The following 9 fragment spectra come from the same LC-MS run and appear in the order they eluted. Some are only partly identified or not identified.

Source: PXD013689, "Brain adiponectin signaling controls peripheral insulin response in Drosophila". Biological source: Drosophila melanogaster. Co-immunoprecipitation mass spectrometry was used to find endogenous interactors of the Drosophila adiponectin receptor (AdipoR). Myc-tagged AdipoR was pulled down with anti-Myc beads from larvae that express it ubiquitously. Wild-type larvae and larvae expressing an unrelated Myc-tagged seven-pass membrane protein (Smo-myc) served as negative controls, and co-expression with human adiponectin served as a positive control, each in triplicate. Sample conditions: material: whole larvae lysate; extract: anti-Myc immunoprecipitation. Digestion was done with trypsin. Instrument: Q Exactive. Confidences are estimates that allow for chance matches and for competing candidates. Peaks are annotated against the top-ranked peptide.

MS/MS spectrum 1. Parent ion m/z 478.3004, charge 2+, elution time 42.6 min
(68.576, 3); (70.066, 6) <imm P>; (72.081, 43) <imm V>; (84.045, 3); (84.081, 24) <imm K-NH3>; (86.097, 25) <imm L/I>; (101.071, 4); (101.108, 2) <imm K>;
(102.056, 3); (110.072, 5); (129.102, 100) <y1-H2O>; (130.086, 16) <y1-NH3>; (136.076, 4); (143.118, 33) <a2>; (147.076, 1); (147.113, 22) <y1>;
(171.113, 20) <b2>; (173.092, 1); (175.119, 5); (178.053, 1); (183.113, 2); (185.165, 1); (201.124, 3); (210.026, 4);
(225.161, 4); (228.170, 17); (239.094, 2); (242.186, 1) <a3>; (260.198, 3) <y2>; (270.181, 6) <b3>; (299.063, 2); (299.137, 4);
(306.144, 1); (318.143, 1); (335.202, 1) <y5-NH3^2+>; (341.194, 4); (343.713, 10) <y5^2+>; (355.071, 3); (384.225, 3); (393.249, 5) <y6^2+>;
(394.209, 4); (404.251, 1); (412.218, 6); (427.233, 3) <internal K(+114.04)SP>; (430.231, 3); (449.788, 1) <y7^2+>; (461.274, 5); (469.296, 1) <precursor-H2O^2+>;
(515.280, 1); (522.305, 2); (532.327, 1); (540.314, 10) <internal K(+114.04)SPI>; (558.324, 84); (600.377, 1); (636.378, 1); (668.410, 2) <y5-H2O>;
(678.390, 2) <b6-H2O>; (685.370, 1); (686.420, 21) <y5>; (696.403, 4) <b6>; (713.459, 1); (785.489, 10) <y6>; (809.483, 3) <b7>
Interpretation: GLVK(+114.04)SPIK (likely, 65%)

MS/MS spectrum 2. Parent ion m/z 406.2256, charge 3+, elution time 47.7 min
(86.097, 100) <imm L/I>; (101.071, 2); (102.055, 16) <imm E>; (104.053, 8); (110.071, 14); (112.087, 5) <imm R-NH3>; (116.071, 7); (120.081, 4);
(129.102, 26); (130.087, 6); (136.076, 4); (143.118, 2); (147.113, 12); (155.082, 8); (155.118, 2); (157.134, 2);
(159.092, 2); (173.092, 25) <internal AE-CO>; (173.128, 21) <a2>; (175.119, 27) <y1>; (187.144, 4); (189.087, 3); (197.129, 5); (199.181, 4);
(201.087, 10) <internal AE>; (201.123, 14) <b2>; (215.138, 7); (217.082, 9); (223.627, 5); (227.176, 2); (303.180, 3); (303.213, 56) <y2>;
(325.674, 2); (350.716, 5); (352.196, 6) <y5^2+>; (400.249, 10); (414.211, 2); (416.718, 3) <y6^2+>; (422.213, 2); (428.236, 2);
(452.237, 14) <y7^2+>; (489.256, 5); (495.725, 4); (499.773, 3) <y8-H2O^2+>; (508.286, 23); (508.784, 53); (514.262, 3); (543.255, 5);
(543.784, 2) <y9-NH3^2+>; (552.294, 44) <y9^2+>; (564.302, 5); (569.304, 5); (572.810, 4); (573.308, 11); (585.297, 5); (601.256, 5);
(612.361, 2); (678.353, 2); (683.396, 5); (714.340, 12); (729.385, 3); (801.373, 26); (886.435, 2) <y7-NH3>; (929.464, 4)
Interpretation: LSIAEERDKR (near certain, 99%)
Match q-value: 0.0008; Protein: Small ribosomal subunit protein eS4 (RpS4, P41042); Position in protein: 246-255; Residues the ladder does not order: E6-D8

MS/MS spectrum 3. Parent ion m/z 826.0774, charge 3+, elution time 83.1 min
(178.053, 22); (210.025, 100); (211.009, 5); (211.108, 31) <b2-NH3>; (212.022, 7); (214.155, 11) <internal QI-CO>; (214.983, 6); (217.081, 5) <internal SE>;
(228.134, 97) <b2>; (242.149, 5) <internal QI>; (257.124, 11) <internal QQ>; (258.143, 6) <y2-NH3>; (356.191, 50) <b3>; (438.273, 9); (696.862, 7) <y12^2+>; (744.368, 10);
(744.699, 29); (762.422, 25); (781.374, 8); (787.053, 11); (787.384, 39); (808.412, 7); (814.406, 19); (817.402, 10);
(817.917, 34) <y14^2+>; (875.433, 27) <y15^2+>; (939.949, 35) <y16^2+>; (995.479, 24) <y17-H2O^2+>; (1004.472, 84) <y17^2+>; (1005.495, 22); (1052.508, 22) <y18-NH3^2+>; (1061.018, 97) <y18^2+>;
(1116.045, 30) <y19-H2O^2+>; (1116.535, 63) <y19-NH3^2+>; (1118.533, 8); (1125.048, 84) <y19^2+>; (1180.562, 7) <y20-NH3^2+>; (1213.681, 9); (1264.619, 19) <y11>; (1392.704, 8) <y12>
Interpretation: VQQIEEDLEKSEERSTTAQQK (very likely, 90%)
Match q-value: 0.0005; Protein: Tropomyosin-2 (Tm2, P09491); Position in protein: 92-112; Residues the ladder does not order: V1-Q2, L8-E9, S11-K21

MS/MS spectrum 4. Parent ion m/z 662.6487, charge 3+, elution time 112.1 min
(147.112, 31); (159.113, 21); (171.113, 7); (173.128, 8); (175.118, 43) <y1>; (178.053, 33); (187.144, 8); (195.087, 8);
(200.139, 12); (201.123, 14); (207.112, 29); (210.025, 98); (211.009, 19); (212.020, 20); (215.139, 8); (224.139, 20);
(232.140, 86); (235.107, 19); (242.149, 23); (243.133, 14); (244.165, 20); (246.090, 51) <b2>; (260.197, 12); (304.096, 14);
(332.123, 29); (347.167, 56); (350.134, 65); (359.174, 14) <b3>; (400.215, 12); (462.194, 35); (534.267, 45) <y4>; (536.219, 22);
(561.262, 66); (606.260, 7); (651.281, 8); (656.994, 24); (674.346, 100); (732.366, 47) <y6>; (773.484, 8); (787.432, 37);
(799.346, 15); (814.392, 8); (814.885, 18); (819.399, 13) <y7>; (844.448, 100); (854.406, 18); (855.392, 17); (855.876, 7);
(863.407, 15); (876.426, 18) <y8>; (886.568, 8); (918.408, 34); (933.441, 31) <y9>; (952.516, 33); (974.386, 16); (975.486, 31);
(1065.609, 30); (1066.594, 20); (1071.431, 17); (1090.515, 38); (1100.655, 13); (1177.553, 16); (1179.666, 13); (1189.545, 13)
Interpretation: MNILGHMQQGGSPTPFDR (near certain, 99%)
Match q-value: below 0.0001; Residues the ladder does not order: M1-N2, L4-Q9, P13-T14, P15-D17

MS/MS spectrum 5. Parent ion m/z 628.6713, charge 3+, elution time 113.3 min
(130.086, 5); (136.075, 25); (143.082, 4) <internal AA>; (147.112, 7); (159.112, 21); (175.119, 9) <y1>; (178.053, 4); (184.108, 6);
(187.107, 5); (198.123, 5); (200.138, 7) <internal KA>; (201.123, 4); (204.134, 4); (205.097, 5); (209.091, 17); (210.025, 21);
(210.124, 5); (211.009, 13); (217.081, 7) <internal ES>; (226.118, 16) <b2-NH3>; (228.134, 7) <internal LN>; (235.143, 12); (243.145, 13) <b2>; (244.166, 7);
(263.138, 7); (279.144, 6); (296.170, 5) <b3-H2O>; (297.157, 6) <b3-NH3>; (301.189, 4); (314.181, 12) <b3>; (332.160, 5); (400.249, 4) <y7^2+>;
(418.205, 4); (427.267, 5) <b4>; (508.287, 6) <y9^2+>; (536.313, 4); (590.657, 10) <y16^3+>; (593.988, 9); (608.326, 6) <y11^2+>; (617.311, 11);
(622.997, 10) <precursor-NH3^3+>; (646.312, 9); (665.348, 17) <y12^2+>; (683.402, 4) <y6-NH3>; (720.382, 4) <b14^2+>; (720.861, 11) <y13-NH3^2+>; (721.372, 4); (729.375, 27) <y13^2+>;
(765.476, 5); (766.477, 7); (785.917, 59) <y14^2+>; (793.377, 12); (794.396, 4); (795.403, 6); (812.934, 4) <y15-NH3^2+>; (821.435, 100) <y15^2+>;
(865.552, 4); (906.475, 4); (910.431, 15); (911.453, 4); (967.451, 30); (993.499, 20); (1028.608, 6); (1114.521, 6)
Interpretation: NKALQNAESEVAALNRR (near certain, 99%)
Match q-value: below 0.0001; Residues the ladder does not order: A7-E8, S9-E10, V11-L14, N15-R16

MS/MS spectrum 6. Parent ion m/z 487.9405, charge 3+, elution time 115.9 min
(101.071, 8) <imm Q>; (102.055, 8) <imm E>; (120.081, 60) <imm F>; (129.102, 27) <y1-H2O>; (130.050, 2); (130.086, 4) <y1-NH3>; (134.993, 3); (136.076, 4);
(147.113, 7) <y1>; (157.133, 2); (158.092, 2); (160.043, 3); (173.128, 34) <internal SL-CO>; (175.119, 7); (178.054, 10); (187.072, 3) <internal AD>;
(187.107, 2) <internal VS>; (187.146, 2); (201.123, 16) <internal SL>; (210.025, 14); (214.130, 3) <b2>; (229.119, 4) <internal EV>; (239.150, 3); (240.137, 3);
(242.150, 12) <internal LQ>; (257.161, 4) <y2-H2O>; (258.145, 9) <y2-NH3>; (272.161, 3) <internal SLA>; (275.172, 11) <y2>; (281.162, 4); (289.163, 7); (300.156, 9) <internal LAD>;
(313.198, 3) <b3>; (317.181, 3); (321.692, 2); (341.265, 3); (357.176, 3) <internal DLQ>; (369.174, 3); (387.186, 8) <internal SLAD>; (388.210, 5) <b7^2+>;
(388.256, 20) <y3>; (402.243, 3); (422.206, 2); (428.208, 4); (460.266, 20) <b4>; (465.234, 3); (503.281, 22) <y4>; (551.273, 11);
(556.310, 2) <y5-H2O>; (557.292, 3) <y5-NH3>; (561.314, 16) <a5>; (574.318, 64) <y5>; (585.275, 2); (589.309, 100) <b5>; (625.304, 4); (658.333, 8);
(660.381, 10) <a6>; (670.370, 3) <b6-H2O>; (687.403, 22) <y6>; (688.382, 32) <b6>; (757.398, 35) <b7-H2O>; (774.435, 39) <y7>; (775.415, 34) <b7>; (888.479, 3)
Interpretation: GRVFEVSLADLQK (near certain, 99%)
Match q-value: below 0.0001; Protein: Small ribosomal subunit protein eS1 (RpS3A, P55830); Position in protein: 64-76; Residues the ladder does not order: G1-R2

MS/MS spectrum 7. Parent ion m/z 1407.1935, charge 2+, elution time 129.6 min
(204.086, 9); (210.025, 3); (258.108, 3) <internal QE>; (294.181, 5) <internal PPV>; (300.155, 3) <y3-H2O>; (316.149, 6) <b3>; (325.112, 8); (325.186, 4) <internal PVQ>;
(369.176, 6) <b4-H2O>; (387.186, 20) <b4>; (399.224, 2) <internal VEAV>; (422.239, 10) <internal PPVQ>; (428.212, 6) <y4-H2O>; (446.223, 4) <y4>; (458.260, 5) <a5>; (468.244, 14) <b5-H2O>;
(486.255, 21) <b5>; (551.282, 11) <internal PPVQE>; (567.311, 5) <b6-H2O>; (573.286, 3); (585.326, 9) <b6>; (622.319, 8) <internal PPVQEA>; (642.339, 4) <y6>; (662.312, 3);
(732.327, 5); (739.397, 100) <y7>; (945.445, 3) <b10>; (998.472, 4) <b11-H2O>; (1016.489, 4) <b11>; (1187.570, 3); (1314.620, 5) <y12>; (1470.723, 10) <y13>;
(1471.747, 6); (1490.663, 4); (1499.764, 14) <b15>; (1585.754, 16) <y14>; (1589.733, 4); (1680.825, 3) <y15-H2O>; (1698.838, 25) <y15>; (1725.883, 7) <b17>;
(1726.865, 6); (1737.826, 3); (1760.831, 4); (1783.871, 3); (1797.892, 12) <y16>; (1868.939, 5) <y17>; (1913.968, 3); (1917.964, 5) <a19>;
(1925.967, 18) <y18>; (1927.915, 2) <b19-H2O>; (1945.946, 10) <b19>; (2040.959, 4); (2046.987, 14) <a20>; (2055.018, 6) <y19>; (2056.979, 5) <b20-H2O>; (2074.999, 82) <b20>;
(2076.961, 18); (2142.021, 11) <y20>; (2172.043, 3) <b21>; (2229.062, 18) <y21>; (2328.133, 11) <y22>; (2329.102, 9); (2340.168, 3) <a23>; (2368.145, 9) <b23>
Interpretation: SVEAVVSSEGAVIDRPEGYEPPVQEAV (near certain, 99%)
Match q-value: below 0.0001; Protein: Small ribosomal subunit protein eS1 (RpS3A, P55830); Position in protein: 242-268; Residues the ladder does not order: S1-E3, P16-E17, G18-Y19, P22-V23, Q24-V27

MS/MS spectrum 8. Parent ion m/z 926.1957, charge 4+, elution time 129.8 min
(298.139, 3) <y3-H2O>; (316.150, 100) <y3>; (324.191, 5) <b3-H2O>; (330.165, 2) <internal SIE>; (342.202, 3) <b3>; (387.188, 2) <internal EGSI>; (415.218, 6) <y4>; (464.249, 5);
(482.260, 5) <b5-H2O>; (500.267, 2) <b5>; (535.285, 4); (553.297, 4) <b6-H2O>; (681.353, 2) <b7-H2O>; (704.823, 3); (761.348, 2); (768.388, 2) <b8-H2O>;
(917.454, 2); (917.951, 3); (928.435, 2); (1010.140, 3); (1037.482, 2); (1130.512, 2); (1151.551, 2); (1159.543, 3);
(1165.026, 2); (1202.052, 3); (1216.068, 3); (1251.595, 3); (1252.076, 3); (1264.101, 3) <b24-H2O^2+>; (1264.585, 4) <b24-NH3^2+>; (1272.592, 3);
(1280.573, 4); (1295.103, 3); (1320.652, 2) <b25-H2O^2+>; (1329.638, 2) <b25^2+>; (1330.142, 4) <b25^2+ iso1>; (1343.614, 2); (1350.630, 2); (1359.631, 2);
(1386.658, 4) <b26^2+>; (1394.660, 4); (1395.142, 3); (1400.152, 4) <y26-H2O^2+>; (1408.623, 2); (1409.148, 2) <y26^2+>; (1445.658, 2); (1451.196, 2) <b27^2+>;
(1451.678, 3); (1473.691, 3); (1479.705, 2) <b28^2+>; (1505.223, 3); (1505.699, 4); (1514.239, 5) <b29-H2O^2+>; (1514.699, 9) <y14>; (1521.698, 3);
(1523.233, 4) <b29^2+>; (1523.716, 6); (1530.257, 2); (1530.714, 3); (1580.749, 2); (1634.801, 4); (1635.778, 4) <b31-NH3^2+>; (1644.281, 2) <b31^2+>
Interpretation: EVLGTAQSVGC(+57.02)TVDGKHPHDVIDELNEGSIEVPAE (very likely, 90%)
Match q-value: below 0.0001; Protein: Large ribosomal subunit protein uL11 (RpL12, Q4V5X9); Position in protein: 273-307; Residues the ladder does not order: E1-L3, G4-T5, A6-V9, G10-V21, I22-L25, I30-E31, P33-E35

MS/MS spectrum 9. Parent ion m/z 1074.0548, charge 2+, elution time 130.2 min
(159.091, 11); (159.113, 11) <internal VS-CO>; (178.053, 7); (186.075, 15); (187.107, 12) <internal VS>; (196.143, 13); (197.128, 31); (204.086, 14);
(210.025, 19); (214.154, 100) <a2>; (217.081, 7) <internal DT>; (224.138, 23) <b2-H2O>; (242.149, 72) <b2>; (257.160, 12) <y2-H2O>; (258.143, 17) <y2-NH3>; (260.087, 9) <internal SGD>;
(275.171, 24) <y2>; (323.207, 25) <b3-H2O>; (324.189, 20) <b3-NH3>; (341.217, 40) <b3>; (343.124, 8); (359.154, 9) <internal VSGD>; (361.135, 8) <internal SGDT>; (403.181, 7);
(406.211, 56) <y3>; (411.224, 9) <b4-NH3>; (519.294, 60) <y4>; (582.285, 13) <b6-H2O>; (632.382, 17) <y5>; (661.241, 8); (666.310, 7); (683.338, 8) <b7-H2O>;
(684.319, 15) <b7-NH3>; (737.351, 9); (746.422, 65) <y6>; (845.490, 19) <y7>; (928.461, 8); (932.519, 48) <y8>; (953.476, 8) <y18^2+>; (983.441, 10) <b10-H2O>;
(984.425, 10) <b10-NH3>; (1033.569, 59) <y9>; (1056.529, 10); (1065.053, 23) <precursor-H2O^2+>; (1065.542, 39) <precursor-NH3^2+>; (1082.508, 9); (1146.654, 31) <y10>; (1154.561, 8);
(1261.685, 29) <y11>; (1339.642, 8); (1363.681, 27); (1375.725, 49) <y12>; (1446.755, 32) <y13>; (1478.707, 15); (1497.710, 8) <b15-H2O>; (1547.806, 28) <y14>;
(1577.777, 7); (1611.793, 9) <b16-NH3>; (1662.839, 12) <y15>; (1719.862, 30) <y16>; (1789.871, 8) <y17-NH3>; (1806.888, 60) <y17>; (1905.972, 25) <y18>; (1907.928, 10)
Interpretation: QIVSGDTANDLTSVNILMQK (near certain, 99%)
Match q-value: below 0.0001; Residues the ladder does not order: Q1-I2, Q19-K20